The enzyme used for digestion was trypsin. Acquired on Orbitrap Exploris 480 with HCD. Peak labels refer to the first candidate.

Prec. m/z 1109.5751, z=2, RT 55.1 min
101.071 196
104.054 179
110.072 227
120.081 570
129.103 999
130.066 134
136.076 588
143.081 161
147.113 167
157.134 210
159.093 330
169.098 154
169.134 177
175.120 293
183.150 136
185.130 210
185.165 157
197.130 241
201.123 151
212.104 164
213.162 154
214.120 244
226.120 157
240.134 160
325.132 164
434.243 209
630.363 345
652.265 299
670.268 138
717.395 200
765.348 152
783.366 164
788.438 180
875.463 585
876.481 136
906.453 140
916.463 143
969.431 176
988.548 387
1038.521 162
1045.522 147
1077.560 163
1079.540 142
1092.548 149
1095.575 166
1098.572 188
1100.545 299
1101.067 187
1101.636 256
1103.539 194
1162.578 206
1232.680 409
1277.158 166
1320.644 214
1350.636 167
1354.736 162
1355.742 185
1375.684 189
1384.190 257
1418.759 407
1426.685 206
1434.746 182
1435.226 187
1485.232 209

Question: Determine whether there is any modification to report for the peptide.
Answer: No reportable modification.

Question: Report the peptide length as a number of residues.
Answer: A total of 19 residues.

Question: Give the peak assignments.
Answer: 147.113 [y1]; 434.243 [y3]; 630.363 [y5]; 717.395 [y6]; 788.438 [y7]; 875.463 [y8]; 988.548 [y9]; 1101.636 [y10]; 1232.680 [y11]; 1418.759 [y12]; 129.103 [y1-H2O]; 670.268 [b6-NH3]; 783.366 [b7-NH3]; 969.431 [b8-NH3]; 101.071 [a1]; 1101.067 [prec-NH3²⁺]; 104.054 [imm M]; 159.093 [imm W]

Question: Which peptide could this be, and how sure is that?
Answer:
- QLDDNTLWMLISASPVTWK	99%

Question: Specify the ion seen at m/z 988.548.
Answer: m/z 988.548 is assigned as y9, that is, the last 9 residues (ISASPVTWK), charge 1+.